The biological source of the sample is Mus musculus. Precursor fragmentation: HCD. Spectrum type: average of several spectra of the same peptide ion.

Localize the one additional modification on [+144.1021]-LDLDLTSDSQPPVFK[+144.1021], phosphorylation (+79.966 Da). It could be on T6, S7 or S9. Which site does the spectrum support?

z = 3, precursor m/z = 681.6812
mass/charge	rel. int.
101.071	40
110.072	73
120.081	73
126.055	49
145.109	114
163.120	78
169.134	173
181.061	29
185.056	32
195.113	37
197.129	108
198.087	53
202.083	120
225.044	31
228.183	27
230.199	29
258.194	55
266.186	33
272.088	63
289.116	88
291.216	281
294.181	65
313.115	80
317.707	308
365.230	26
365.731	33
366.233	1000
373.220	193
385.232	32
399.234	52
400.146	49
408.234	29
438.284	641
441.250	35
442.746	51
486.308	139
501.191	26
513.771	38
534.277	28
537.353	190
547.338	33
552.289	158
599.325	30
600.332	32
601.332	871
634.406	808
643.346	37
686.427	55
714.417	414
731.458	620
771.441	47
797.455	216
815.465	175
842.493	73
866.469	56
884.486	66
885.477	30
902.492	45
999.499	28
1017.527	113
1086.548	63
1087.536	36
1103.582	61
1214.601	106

Agreement with b7 at 902.492 and b8 at 1017.527 is found for S9 but not for S7. S9, not T6, is consistent with b6 at 815.465, b7 at 902.492 and b8 at 1017.527. The residue carrying it is S9: [+144.1021]-LDLDLTSDS[+79.9663]QPPVFK[+144.1021].

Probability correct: 95%
Fragment matches: 366.233 (y5 2+), 601.332 (b4), 634.406 (y4), 438.284 (y2), 731.458 (y5), 714.417 (b5), 317.707 (y4 2+), 291.216 (y1), 797.455 (b6-H2O), 373.220 (b2), 537.353 (y3), 815.465 (b6), 169.134 (int. PV-CO), 486.308 (b3), 145.109 (whole tag), 1017.527 (b8), 197.129 (int. PV), 1214.601 (b10-H3PO4), 120.081 (imm. F), 842.493 (y6-NH3), 884.486 (b7-H2O), 294.181 (int. PPV), 1086.548 (b9-H3PO4), 686.427 (a5), 258.194 (b1), 902.492 (b7), 101.071 (imm. Q), 195.113 (int. PP), 1087.536 (b9-H3PO4 iso1), 441.250 (int. PPVF), 885.477 (b7-H2O iso1), 230.199 (a1)